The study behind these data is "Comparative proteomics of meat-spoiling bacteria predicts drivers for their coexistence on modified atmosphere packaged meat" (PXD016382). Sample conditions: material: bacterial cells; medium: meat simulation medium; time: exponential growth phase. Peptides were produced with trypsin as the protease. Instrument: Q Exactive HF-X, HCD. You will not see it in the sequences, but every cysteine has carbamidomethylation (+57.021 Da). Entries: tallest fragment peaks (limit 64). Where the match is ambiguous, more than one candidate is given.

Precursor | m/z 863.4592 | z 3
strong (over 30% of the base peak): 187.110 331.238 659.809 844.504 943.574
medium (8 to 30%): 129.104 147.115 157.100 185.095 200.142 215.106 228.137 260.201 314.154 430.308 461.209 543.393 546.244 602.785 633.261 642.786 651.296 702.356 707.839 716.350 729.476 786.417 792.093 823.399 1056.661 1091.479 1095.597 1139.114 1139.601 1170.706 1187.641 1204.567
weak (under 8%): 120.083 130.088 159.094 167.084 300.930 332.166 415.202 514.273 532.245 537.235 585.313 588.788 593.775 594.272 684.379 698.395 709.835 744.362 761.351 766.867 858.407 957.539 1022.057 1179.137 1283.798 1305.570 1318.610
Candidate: DVPSFEGDKNSELNIVDWLVALK, 99%
Modifications: none
Molecular formula: C117H182N28O38
Calculated mass: 2587.3170 Da
Precursor mass error: +15.0 ppm
Bonds covered: 16 of 22
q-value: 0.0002
Source protein: Tyrosine--tRNA ligase (tyrS, A0A1D2LXI2)
Residues: 341-363
Protein's organism: Brochothrix thermosphacta
Neutral mass: 2587.356 Da
Stretches of unproven order: D1-V2, G7-E12
Peak assignments: {"imm(F)": 120.083, "y1-H2O": 129.104, "y1-NH3": 130.088, "y1": 147.115, "int PS-CO": 157.100, "imm(W)": 159.094, "int PS-H2O": 167.084, "int PS": 185.095, "a2": 187.110, "int LN-CO": 200.142, "b2": 215.106, "int LN": 228.137, "y2": 260.201, "int PSF-H2O": 314.154, "y3": 331.238, "int PSF": 332.166, "int DWL": 415.202, "y4": 430.308, "int PSFE": 461.209, "int IVDW": 514.273, "y5": 543.393, "int PSFEGD": 633.261, "b13 2+": 709.835, "y6": 729.476, "y21 3+": 792.093, "b15 2+": 823.399, "y7": 844.504, "y8": 943.574, "y17 2+": 957.539, "y18 2+": 1022.057, "y9": 1056.661, "y19 2+": 1095.597, "y20 2+": 1139.114, "y10": 1170.706, "y21 2+": 1187.641, "y11": 1283.798, "b12": 1305.570}